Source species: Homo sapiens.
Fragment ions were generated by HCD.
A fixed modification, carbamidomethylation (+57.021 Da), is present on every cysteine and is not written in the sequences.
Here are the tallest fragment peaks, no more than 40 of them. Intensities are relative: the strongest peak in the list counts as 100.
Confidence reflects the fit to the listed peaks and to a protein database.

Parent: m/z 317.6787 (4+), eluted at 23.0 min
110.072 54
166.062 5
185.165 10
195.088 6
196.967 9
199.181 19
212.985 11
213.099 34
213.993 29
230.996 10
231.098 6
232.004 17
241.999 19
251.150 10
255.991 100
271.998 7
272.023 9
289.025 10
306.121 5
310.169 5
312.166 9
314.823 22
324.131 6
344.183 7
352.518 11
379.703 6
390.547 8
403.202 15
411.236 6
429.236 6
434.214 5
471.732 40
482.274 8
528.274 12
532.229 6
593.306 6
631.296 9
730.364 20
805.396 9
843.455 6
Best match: VILHGEHAVVHG
ID confidence: firm
Mods: none
Formula: C57H90N18O15
Calculated monoisotopic mass: 1266.6833 Da
Matched intensity: 49%
Backbone bonds with an ion: 8 of 11
Organism: Homo sapiens
Order not shown by the fragments: V1-I2, G5-E6, H11-G12
Interpreted peaks:
110.072 54 imm. H
166.062 5 ?
185.165 10 a2
195.088 6 y2-H2O
196.967 9 ?
199.181 19 ?
212.985 11 ?
213.099 34 y2
213.993 29 ?
230.996 10 ?
231.098 6 ?
232.004 17 ?
241.999 19 ?
251.150 10 internal LH
255.991 100 ?
271.998 7 ?
272.023 9 ?
289.025 10 ?
306.121 5 internal HGE-H2O
310.169 5 y6 2+
312.166 9 y3
314.823 22 y9 3+
324.131 6 internal HGE
344.183 7 ?
352.518 11 y10 3+
379.703 6 ?
390.547 8 ?
403.202 15 y8 2+
411.236 6 y4
429.236 6 b8 2+
434.214 5 ?
471.732 40 y9 2+
482.274 8 y5
528.274 12 y10 2+
532.229 6 ?
593.306 6 ?
631.296 9 ?
730.364 20 y7-H2O
805.396 9 y8
843.455 6 ?